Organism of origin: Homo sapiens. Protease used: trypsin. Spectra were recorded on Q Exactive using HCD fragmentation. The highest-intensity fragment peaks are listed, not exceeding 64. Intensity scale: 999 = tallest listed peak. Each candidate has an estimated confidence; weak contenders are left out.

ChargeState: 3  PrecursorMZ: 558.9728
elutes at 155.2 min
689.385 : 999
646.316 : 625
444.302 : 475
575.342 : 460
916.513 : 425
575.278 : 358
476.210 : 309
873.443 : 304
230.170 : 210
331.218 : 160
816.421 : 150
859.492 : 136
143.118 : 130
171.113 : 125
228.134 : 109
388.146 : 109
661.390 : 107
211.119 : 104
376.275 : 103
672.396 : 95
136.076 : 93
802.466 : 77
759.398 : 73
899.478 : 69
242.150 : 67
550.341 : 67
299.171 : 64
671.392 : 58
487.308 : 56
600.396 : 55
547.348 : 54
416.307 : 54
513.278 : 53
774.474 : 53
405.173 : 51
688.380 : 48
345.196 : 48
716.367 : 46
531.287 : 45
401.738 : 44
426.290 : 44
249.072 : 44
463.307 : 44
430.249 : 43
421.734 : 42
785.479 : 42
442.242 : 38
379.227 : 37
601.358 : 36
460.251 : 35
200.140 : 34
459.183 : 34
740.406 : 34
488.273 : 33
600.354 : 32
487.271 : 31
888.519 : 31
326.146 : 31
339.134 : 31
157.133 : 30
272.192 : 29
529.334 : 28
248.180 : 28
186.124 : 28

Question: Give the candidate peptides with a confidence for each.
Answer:
* [TMT6plex]-TLMNLGGLAVARDD - 0.99

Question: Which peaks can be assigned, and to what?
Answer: y2 249.07 | y3 405.17 | y4 476.21 | y5 575.28 | y6 646.32 | y7 759.40 | y8 816.42 | y9 873.44 | b1 331.22 | b2 444.30 | b3 575.34 | b4 689.39 | b5 802.47 | b6 859.49 | b7 916.51 | y3-NH3 388.15 | y4-NH3 459.18 | b2-H2O 426.29 | b7-NH3 899.48 | a2 416.31 | a3 547.35 | a4 661.39 | a5 774.47 | a7 888.52 | LG-CO internal 143.12 | LG internal 171.11 | NL-CO internal 200.14 | NL internal 228.13 | GLA internal 242.15 | GGLA internal 299.17 | VARD internal 442.24 | tag ion 230.17